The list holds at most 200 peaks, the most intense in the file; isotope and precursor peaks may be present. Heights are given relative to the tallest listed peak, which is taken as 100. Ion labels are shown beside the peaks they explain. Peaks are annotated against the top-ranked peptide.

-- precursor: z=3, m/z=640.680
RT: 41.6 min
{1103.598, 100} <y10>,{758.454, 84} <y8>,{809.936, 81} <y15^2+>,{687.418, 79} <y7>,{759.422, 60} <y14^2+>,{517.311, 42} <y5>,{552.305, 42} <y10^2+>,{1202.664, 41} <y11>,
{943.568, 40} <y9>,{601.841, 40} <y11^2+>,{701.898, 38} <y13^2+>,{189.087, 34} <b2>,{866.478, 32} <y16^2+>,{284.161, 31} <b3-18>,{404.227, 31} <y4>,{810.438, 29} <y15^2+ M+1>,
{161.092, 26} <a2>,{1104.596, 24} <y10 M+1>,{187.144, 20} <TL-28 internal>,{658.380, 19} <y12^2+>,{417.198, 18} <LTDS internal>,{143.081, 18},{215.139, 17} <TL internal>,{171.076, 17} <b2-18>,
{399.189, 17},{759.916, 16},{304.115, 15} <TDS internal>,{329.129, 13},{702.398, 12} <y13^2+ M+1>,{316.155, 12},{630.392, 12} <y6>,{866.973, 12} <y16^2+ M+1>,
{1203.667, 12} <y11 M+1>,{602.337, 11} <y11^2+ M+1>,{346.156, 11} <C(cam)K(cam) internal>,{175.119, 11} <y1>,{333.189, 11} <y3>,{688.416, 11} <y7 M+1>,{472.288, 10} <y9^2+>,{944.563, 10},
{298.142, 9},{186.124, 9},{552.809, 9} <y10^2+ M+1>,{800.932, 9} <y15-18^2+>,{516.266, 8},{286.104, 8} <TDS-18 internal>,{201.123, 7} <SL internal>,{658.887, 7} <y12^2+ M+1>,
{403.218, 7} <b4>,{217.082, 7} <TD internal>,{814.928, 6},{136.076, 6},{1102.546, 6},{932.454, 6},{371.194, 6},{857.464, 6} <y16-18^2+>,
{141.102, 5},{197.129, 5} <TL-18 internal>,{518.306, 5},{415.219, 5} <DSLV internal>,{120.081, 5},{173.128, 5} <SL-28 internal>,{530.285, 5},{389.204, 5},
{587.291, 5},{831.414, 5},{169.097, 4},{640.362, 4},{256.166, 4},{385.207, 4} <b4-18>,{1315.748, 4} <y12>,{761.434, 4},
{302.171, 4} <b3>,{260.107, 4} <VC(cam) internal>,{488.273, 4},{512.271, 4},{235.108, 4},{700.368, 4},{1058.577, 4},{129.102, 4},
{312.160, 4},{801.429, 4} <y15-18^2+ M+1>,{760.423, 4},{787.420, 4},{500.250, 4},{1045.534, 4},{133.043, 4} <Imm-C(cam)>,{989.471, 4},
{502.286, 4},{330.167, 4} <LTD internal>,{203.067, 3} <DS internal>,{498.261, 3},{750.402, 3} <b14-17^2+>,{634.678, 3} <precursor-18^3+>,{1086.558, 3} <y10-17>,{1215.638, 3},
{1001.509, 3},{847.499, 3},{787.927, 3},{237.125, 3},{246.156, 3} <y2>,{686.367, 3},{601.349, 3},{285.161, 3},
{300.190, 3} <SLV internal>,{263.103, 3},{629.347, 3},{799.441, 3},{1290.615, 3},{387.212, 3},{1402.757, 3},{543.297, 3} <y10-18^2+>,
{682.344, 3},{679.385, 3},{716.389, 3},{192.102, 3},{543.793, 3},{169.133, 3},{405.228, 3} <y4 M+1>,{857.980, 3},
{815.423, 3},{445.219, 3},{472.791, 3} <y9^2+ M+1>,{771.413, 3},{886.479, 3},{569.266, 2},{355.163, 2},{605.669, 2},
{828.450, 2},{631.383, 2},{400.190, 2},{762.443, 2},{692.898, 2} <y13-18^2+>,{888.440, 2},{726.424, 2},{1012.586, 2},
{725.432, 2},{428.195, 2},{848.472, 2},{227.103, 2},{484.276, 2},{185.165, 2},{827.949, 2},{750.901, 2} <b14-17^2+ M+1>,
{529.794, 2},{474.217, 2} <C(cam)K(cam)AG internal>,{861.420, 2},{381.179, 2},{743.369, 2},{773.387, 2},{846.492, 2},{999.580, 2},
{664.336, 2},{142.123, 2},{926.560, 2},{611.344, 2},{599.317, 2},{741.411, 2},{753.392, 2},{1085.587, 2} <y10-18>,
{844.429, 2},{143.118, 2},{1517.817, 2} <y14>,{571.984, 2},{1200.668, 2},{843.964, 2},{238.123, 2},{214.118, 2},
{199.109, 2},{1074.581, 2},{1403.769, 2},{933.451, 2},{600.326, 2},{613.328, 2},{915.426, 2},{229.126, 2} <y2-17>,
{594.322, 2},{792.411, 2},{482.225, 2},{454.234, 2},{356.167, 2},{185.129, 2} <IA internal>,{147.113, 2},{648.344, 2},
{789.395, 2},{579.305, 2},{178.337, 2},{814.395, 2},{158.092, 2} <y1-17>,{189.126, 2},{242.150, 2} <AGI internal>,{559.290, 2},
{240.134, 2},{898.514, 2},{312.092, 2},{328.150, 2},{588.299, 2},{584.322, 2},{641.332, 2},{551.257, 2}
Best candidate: STLTDSLVC(cam)K(cam)AGIIASAR, fairly confident, 90%
Modified residues: carbamidomethylation on C9 and carbamidomethylation on K10; Molecular formula: C80H142N24O28S; Bonds covered: 16 of 17; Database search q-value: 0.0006; Source protein: Elongation factor 2 (Eef2, P58252); Protein's organism: Mus musculus; Observed mass: 1919.018 Da; Residues the ladder does not order: S1-T2

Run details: Source species: Mus musculus. Experimental condition: material: liver; extract: carbamyl-lysine peptide immunoenrichment. Cleaved with trypsin. These are HCD spectra acquired on Orbitrap Fusion Lumos.